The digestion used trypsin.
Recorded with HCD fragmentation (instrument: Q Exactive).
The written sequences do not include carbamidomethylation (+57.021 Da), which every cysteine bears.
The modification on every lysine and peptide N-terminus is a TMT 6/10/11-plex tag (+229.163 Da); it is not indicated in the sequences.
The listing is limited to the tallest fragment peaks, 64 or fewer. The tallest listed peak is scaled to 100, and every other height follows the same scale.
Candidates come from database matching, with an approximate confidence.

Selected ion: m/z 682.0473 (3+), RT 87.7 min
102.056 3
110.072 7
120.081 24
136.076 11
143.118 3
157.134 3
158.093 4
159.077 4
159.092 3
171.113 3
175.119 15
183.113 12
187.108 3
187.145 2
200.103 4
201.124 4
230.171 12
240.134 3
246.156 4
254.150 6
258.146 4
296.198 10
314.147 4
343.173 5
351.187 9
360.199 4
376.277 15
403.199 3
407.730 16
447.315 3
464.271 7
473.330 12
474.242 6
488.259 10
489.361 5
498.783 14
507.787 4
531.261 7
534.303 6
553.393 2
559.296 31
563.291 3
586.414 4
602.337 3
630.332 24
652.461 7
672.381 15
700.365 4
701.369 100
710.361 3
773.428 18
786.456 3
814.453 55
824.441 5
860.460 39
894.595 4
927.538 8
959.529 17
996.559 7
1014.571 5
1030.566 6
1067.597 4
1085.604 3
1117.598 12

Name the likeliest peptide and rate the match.
1. EDGVAILSAVSTIAQNAR [almost certain]

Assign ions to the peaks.
701.37 -> b5, 814.45 -> b6, 860.46 -> y8, 559.30 -> y5, 630.33 -> b4, 773.43 -> y7, 959.53 -> y9, 672.38 -> y6, 175.12 -> y1, 1117.60 -> y11, 230.17 -> cleaved tag, 183.11 -> internal LS-H2O, 488.26 -> y4, 927.54 -> b7, 996.56 -> b8-H2O, 531.26 -> b3, 474.24 -> b2, 1030.57 -> y10, 343.17 -> y3-NH3, 1014.57 -> b8, 360.20 -> y3, 159.08 -> internal SA, 1067.60 -> b9-H2O, 200.10 -> internal AQ, 246.16 -> y2, 158.09 -> y1-NH3, 201.12 -> internal LS, 314.15 -> internal AQN, 258.15 -> internal SAV, 786.46 -> a6, 1085.60 -> b9, 602.34 -> a4, 143.12 -> internal VA-CO, 102.06 -> Imm-E, 171.11 -> internal VA, 240.13 -> internal SAV-H2O, 187.11 -> internal VS